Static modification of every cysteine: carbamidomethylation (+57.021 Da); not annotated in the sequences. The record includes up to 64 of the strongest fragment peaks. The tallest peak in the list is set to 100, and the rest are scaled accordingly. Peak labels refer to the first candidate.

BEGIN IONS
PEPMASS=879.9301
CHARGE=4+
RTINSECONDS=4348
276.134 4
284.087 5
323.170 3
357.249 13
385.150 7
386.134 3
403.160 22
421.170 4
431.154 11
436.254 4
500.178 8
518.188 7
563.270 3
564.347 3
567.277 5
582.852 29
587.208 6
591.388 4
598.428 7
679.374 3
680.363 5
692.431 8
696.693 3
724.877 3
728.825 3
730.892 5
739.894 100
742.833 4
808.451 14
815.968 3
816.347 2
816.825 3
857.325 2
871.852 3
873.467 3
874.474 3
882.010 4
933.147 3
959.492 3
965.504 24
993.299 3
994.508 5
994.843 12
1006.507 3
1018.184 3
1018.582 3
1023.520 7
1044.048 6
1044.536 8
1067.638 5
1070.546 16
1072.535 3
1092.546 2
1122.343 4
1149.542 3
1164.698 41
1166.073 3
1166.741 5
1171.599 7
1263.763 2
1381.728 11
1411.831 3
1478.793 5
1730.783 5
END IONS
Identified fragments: 357.249 y3+, 598.428 y5+, 1067.638 y9+, 1164.698 y10+, 582.852 y10++, 1263.763 y11+, 815.968 y14++, 873.467 y15++, 1044.048 y18++, 1166.073 y20++, 933.147 y24+++, 965.504 y25+++, 994.508 y26+++, 1023.520 y27+++, 1072.535 y28+++, 284.087 b3-H2O+, 431.154 b4-H2O+, 518.188 b5-H2O+, 323.170 internal PPQ, 436.254 internal PPQI, 564.347 internal PPQIK, 567.277 internal PPKED, 679.374 internal PPQIKD, 680.363 internal PPKEDI, 994.843 y26+++ M+1
What it could be:
  EN(+0.98)GFSSPPQIKDEPEDDGYFVPPKEDIKPLK	90%
Modified residues: deamidation on N2
Chemical formula: C159H238N36O54
Calculated mass: 3515.6984 Da
Explained intensity: 41%
Cleavages seen: 14 of 30
Source protein: DNA topoisomerase 1 (TOP1, P11387)
Neutral mass: 3515.691 Da

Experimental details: The sample was prepared from Homo sapiens. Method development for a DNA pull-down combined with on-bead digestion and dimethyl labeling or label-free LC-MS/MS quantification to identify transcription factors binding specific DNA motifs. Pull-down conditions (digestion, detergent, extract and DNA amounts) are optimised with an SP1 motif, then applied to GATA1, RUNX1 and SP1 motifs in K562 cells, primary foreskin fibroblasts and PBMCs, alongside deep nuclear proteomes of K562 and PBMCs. The sample: method: label-free. The digestion used trypsin. MS/MS fragmentation: HCD.